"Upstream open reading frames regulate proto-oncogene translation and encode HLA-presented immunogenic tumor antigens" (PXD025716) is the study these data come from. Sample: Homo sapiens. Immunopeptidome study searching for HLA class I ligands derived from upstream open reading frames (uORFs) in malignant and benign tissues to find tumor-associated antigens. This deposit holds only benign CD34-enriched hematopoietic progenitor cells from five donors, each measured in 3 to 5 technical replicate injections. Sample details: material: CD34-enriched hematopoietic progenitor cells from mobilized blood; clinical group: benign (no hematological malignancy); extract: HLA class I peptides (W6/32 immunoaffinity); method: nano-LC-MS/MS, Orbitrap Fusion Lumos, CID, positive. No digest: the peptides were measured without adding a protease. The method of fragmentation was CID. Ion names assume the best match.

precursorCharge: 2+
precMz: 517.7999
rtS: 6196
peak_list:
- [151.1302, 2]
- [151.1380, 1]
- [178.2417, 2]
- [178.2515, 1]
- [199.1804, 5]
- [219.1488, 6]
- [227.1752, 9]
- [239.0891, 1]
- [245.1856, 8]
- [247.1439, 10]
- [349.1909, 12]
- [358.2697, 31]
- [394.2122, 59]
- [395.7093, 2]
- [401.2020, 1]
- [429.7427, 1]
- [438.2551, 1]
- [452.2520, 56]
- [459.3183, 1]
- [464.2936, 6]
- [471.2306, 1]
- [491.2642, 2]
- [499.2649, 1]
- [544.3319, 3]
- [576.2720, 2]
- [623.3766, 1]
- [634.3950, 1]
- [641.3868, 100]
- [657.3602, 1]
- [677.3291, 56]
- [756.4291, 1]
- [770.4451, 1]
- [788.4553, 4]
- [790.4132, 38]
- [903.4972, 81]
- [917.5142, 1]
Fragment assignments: 245.1856 -> y2 +LL, 358.2697 -> y3 +L, 544.3319 -> y5 +GE, 641.3868 -> y6 +P, 788.4553 -> y7 +F, 247.1439 -> b2 +FV, 394.2122 -> b3 +F, 491.2642 -> b4 +P, 677.3291 -> b6 +GE, 790.4132 -> b7 +L, 903.4972 -> b8 +L, 227.1752 -> y2-H2O, 623.3766 -> y6-H2O, 770.4451 -> y7-H2O, 219.1488 -> a2
Suggested sequence: FVFPGELLL
Assignment confidence: 0.99
Calculated monoisotopic mass: 1033.5848 Da | Precursor mass error: +0.4 ppm | Share of listed intensity explained: 80% | Protein match: Neutral amino acid transporter B(0) (SLC1A5, Q15758) | Residues: 89-97